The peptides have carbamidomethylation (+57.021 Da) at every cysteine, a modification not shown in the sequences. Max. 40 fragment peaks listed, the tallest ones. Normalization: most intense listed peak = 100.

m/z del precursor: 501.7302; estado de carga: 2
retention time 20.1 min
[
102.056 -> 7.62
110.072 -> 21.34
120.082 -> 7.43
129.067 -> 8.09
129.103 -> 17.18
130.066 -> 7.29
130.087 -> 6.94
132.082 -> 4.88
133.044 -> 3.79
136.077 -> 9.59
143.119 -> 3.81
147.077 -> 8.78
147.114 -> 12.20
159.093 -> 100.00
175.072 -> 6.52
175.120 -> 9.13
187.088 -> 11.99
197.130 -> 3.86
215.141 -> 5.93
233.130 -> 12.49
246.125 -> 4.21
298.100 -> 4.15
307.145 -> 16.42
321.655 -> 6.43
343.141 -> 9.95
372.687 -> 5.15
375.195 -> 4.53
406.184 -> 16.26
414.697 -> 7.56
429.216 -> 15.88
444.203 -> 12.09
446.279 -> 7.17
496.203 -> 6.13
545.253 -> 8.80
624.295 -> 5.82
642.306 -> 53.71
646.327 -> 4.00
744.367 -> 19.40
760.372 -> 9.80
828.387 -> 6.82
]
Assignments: 147.11 y1 +K, 307.15 y2 +C, 444.20 y3 +H, 545.25 y4 +T, 642.31 y5 +P, 321.66 y5²⁺, 828.39 y6 +W, 414.70 y6²⁺, 175.07 b2 +SS, 129.10 y1-H2O, 130.09 y1-NH3, 624.30 y5-H2O, 406.18 y6-NH3²⁺, 343.14 b3-H2O, 147.08 a2, 298.10 internal HC, 496.20 internal PTHC, 110.07 imm. H, 133.04 imm. C(cam), 159.09 imm. W
First choice: SSWPTHCK, probability 0.99
Modifications: only the fixed ones; Mass error: +6.9 ppm; Matched intensity: 67%; From protein: Transmembrane protein 220 (TMEM220, Q6QAJ8); Residues: 150-157; Organism: Homo sapiens; Neutral mass: 1001.446 Da

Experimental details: Organism: Homo sapiens. Conditions of this sample: method: Q Exactive, LC-MS/MS. Digested with trypsin. MS/MS fragmentation: HCD.